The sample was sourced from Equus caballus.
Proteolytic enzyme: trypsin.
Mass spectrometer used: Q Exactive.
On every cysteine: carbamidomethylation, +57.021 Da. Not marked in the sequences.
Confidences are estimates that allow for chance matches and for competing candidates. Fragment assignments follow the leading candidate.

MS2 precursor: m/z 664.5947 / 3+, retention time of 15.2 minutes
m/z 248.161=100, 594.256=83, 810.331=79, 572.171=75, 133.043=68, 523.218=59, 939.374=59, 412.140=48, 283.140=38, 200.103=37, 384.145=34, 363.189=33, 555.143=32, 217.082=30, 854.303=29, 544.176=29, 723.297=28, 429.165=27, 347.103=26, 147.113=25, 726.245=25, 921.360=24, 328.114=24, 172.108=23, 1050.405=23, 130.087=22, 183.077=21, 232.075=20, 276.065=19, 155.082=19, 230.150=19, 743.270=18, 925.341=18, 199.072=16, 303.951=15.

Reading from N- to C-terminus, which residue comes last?
Lysine, symbol K.

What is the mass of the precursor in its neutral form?
Multiplying (m/z − 1.00728) by 3 gives a neutral mass of 1990.762 Da.

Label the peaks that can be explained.
- y2, 248.161
- y5, 594.256
- y7, 810.331
- b5, 572.171
- a1, 133.043
- y4, 523.218
- y8, 939.374
- b4, 412.140
- internal PGQ, 283.140
- internal QA, 200.103
- a4, 384.145
- y3, 363.189
- internal ES, 217.082
- b8, 854.303
- a5, 544.176
- y6, 723.297
- internal ACD, 347.103
- y1, 147.113
- b7, 726.245
- y8-H2O, 921.360
- internal QA-CO, 172.108
- y9-NH3, 1050.405
- y1-NH3, 130.087
- internal AC, 232.075
- internal CD, 276.065
- internal PG, 155.082
- y2-H2O, 230.150
- b9, 925.341
- internal ES-H2O, 199.072

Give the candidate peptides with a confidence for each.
{"CGGHCPGQAQESEACDTK": "very high"}

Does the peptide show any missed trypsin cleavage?
Missed sites: 0.

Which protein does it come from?
Complement factor properdin (CFP, F6SP74), residues 169 to 186.

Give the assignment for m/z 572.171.
m/z 572.171 is due to b5, that is, the first 5 residues (CGGHC), charge 1+.